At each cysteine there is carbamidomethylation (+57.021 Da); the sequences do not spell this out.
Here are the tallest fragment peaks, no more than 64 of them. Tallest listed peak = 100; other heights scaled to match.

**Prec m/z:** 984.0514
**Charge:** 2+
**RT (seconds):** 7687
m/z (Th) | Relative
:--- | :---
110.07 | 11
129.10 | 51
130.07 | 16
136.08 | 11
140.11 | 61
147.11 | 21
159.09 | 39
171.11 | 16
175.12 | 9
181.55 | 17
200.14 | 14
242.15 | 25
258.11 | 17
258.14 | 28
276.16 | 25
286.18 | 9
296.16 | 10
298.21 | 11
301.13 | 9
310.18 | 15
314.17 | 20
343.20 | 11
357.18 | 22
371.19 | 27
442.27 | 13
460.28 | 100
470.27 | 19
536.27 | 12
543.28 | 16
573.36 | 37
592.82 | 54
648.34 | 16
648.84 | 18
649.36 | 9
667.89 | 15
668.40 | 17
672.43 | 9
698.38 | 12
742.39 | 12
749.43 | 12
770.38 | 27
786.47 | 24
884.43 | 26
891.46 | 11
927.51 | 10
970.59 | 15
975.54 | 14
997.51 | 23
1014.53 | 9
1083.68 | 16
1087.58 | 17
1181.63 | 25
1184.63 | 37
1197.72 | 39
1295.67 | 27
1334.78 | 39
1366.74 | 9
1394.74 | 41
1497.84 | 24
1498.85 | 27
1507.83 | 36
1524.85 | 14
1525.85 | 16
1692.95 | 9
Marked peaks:
147.11 y1
276.16 y2
460.28 y3
573.36 y4
672.43 y5
786.47 y6
970.59 y7
1083.68 y8
1197.72 y9
1334.78 y10
667.89 y10++
1497.84 y11
749.43 y11++
927.51 y15++
171.11 b2
242.15 b3
371.19 b4
770.38 b7
884.43 b8
997.51 b9
1181.63 b10
1295.67 b11
648.34 b11++
1394.74 b12
1507.83 b13
129.10 y1-H2O
258.14 y2-H2O
442.27 y3-H2O
343.20 a4
742.39 a7
1366.74 a12
975.54 precursor-NH3++
258.11 internal GAE
286.18 internal K(prop)E-CO
296.16 internal K(prop)E-H2O
298.21 internal LK(prop)
301.13 internal YH
314.17 internal K(prop)E
357.18 internal GAEV
110.07 imm(H)
136.08 imm(Y)
648.84 b11++ isotope
668.40 y10++ isotope
1498.85 y11 isotope
Best match: IGAEVYHNLK(prop)NVIK(prop)EK (0.90)
PTMs: propionylation on K10 and propionylation on K14
Elemental formula: C90H147N23O26
Calculated monoisotopic mass: 1966.0888 Da
Error: -0.3 ppm
Matched intensity: 71%
Backbone bonds with an ion: 15 of 15
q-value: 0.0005
Species: Homo sapiens
Neutral mass: 1966.088 Da
Residues the ladder does not order: none

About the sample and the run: The study covers Escherichia coli and Homo sapiens. Digest: trypsin. These are HCD spectra acquired on Orbitrap Eclipse.